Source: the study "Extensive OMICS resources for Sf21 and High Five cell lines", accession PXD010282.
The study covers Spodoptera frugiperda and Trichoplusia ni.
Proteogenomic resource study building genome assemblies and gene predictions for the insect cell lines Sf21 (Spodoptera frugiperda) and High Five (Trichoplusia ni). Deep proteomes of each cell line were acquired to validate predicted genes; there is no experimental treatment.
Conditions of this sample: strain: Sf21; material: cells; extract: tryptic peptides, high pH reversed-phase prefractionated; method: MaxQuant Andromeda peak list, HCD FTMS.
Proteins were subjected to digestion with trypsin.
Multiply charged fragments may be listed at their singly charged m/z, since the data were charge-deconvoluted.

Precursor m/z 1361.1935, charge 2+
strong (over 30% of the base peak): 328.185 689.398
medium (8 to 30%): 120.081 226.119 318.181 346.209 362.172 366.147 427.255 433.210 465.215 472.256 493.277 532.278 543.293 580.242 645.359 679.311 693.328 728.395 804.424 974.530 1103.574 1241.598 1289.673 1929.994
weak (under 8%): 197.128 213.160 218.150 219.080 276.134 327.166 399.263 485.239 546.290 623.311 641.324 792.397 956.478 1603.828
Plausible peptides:
#1 VIDVFAM(ox)PQTGTGVSVEAVDPVFQAK (99%)
Mods: oxidation on M7 | Theoretical neutral mass: 2720.3731 Da | Precursor error: -0.2 ppm | Matched intensity: 83% | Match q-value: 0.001 | From protein: 26S proteasome non-ATPase regulatory subunit 14 (LOC118281829, A0A2H1VXS1) | Protein positions: 70-95 | Species: Spodoptera frugiperda | Measured neutral mass: 2720.372 Da | Residues whose order the peaks leave open: V1-I2, F5-A6, P8-T10, G11-V14, S15-V16, A18-V19, P21-V22, A25-K26
Identified fragments:
120.081,F immonium
197.128,int(PV)
213.160,b2
218.150,y2
219.080,int(AM(ox))
226.119,int(PQ)
276.134,int(FQ)
318.181,int(VFA)
327.166,int(PQT)
328.185,b3
346.209,y3
362.172,int(DVF)
366.147,int(FAM(ox))
399.263,a4
427.255,b4
433.210,int(DVFA)
465.215,int(VFAM(ox))
472.256,int(PVFQ)
493.277,y4
543.293,int(PVFQA)
645.359,b6
689.398,y6
728.395,b7-64
792.397,b7
804.424,y7
974.530,y9
1103.574,y10
1289.673,y12
1603.828,y16
1929.994,y19